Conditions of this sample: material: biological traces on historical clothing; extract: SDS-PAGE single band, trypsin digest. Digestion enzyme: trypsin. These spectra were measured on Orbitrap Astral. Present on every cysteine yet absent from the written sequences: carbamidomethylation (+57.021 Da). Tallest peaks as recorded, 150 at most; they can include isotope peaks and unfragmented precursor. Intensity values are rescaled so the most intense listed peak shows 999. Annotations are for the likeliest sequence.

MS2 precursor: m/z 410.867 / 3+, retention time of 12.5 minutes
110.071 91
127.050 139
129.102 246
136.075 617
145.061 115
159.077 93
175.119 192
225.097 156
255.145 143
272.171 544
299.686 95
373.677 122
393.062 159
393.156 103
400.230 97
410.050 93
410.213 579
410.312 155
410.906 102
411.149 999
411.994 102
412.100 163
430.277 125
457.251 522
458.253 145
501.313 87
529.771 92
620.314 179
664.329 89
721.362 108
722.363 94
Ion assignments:
| m/z | ion |
|---|---|
| 136.08 | immonium Y |
| 272.17 | y2 |
| 457.25 | y4 |
| 175.12 | y1 |
| 620.31 | y5 |
| 225.10 | int(SH) |
| 458.25 | y4 13C |
| 255.15 | y2-NH3 |
| 145.06 | a2 |
| 721.36 | y6 |
| 400.23 | y3 |
| 722.36 | y6 13C |
| 529.77 | y9(2+) |
| 110.07 | immonium H |
First choice: GDSHLTYGQPR [0.99]
Elemental formula: C52H79N17O18
Intensity explained: 47%
Bonds covered: 7 of 10
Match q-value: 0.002
Precursor neutral mass: 1229.579 Da